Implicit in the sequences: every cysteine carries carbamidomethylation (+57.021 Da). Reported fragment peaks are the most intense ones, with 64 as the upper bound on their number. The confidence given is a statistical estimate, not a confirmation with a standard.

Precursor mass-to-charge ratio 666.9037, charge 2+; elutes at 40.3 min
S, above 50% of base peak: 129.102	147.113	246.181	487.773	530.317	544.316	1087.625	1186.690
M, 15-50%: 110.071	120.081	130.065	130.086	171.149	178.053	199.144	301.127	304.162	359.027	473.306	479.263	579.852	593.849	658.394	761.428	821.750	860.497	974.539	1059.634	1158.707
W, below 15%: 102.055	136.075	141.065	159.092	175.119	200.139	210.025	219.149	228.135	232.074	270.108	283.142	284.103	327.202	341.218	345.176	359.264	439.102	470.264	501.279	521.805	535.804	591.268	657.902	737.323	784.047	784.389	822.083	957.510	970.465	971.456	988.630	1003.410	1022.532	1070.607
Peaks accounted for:
147.11 → y1
129.10 → y1-H2O
544.32 → b9 2+
1087.63 → b9
487.77 → b8 2+
1186.69 → b10
246.18 → y2
974.54 → b8
130.09 → y1-NH3
120.08 → F immonium
860.50 → b7
1059.63 → a9
593.85 → b10 2+
658.39 → precursor-NH3 2+
479.26 → b8-NH3 2+
473.31 → y4
761.43 → b6
359.26 → y3
535.80 → b9-NH3 2+
657.90 → precursor-H2O 2+
200.14 → internal-NL-CO
957.51 → b8-NH3
1070.61 → b9-NH3
988.63 → y8
228.14 → internal-NL
327.20 → internal-LVN
345.18 → b3
501.28 → b4
Hits:
#1 KTDRFLVNLVK (98%)
Molecular formula: C61H105N17O16
Organism: Homo sapiens
Order not fixed by the main ion series: K1-D3, F5-L6

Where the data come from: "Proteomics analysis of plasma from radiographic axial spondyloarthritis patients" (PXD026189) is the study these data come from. Material from Homo sapiens was analysed. Sample conditions: material: depleted plasma; time: baseline; treatment: none (pre-treatment); clinical group: axial spondyloarthritis, responder. Protease for the digest: trypsin. Acquired on Q Exactive HF.